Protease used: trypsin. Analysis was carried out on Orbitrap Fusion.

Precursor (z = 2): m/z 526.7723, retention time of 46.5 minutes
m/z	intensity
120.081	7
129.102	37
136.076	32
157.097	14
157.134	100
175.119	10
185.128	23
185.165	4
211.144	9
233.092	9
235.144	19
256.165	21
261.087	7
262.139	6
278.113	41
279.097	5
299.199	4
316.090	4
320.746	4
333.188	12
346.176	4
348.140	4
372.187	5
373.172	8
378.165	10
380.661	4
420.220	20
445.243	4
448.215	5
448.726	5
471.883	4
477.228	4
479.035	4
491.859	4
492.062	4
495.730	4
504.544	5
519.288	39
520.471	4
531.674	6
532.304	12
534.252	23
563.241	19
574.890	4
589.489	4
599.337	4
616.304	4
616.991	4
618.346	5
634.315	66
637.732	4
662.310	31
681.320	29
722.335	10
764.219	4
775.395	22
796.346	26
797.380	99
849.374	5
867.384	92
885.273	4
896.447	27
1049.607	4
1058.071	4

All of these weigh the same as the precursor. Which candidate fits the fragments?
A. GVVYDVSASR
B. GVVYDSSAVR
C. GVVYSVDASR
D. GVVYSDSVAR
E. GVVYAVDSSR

GVVYDVSASR, choice A.

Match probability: 0.99
Assigned peaks: 797.380 (y7); 634.315 (y6); 519.288 (y5); 129.102 (a2); 136.076 (imm. Y); 896.447 (y8); 534.252 (b5); 256.165 (b3); 420.220 (y4); 157.097 (b2); 333.188 (y3); 175.119 (y1); 378.165 (int VYD); 373.172 (int DVSA); 448.726 (y8++); 616.304 (y6-H2O)